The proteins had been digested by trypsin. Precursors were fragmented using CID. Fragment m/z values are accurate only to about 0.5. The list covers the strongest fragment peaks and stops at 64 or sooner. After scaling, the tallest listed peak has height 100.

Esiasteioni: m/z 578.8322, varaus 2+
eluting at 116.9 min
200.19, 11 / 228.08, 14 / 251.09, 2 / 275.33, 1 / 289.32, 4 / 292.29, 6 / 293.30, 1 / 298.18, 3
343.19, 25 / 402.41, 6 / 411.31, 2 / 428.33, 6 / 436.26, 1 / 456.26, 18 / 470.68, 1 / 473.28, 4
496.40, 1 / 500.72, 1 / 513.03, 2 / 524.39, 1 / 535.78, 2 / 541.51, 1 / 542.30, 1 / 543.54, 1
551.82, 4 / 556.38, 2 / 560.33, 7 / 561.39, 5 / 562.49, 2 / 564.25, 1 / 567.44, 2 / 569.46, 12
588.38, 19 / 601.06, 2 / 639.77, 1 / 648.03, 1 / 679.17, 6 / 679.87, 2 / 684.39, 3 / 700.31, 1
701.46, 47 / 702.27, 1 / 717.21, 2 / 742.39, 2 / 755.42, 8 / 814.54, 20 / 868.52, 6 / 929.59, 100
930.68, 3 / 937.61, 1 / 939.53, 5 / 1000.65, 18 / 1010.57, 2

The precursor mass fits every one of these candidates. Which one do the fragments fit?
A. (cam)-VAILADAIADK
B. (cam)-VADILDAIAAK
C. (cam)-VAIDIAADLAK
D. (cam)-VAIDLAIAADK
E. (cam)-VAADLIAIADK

(B)

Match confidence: 0.85
Peak annotations: y3 +AAK 289.32, y4 +I 402.41, y5 +A 473.28, y6 +D 588.38, y7 +L 701.46, y8 +I 814.54, y9 +D 929.59, y10 +A 1000.65, b2 +(cam)-VA 228.08, b3 +D 343.19, b4 +I 456.26, b5 +L 569.46, b7 +DA 755.42, b8 +I 868.52, b9 +A 939.53, b10 +A 1010.57, a4 428.33, a2 or y2-H2O 200.19, y7+i 702.27, y9+i 930.68